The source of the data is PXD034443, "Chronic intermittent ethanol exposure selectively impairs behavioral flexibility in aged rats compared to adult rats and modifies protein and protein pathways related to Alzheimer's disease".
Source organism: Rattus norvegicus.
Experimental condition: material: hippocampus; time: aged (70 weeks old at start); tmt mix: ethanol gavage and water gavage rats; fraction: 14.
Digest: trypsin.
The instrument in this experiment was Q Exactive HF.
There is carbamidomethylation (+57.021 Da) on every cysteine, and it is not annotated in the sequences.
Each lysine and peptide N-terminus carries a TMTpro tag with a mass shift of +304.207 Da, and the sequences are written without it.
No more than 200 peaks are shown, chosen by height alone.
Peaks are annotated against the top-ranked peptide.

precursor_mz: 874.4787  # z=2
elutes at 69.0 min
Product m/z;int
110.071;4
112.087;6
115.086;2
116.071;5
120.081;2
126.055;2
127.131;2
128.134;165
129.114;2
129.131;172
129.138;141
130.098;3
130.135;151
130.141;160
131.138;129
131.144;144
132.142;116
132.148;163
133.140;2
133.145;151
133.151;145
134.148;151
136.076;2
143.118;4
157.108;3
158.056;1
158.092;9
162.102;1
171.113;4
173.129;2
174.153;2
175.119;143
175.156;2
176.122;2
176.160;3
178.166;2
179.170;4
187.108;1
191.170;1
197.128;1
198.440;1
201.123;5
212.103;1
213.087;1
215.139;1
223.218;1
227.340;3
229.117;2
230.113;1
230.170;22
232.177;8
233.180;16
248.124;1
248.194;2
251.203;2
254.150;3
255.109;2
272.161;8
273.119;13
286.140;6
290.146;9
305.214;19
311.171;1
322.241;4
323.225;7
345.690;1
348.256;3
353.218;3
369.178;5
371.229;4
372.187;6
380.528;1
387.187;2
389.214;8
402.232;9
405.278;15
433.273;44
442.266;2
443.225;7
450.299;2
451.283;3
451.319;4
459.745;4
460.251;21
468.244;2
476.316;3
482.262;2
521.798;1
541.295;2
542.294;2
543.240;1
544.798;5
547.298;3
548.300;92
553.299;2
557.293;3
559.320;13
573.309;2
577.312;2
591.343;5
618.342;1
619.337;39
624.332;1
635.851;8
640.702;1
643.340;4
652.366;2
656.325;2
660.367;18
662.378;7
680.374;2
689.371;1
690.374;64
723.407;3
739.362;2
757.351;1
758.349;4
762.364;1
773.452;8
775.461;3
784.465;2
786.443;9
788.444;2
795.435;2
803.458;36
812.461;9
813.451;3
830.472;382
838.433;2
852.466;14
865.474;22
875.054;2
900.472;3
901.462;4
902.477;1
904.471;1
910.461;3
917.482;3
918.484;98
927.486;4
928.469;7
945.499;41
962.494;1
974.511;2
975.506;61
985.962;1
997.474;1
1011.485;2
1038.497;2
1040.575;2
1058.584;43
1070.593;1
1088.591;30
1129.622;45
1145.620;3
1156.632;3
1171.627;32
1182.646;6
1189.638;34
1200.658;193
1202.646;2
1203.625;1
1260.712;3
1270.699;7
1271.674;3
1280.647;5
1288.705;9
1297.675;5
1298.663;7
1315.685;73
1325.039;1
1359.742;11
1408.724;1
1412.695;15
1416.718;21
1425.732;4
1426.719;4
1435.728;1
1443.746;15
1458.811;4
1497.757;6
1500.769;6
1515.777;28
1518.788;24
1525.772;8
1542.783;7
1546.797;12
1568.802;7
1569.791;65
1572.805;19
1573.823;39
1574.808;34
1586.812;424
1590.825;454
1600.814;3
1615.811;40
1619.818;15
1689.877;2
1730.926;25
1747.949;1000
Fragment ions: 175.12 is y1, 290.15 is y2, 389.21 is y3, 460.25 is y4, 559.32 is y5, 660.37 is y6, 773.45 is y7, 830.47 is y8, 945.50 is y9, 1058.58 is y10, 1129.62 is y11, 1200.66 is y12, 1315.69 is y13, 433.27 is b1, 548.30 is b2, 619.34 is b3, 690.37 is b4, 803.46 is b5, 918.48 is b6, 975.51 is b7, 1088.59 is b8, 1189.64 is b9, 1288.71 is b10, 1359.74 is b11, 1458.81 is b12, 157.11 is y1-H2O, 158.09 is y1-NH3, 273.12 is y2-NH3, 372.19 is y3-NH3, 443.23 is y4-NH3, 542.29 is y5-NH3, 643.34 is y6-NH3, 812.46 is y8-H2O, 813.45 is y8-NH3, 927.49 is y9-H2O, 928.47 is y9-NH3, 1040.58 is y10-H2O, 1182.65 is y12-H2O, 1297.68 is y13-H2O, 1298.66 is y13-NH3, 900.47 is b6-H2O, 901.46 is b6-NH3, 1171.63 is b9-H2O, 1270.70 is b10-H2O, 1271.67 is b10-NH3, 405.28 is a1, 591.34 is a3, 662.38 is a4, 775.46 is a5, 1260.71 is a10, 865.47 is prec-H2O(2+), 1747.95 is prec, 143.12 is int GI-CO, 171.11 is int GI, 173.13 is int TV-CO, 197.13 is int IT-H2O, 201.12 is int TV, 215.14 is int IT, 229.12 is int LD, 254.15 is int GIT-H2O, 272.16 is int GIT, 286.14 is int LDG, 371.23 is int GITV, 387.19 is int DGIT, 112.09 is R-NH3 immonium, 129.11 is R immonium, 305.21 is whole tag, 127.13 is reporter, 128.13 is reporter, 129.13 is reporter, 129.14 is reporter, 130.14 is reporter, 130.14 is reporter, 131.14 is reporter, 131.14 is reporter, 132.14 is reporter, 132.15 is reporter, 133.14 is reporter, 133.15 is reporter, 133.15 is reporter, 134.15 is reporter, 176.12 is y1 isotope
Best candidate: QDAALDGITVAVDR, probability 0.99
PTMs: only the fixed ones; Formula: C68[13C]7H127N19[15N]2O26; Error: -0.5 ppm; Explained intensity: 75%; Bonds covered: 13 of 13; Protein match: Synaptosomal-associated protein 47 (Snap47, Q6P6S0); Position in protein: 390-403; Protein's organism: Rattus norvegicus; Observed mass: 1746.943 Da; Order not shown by the fragments: none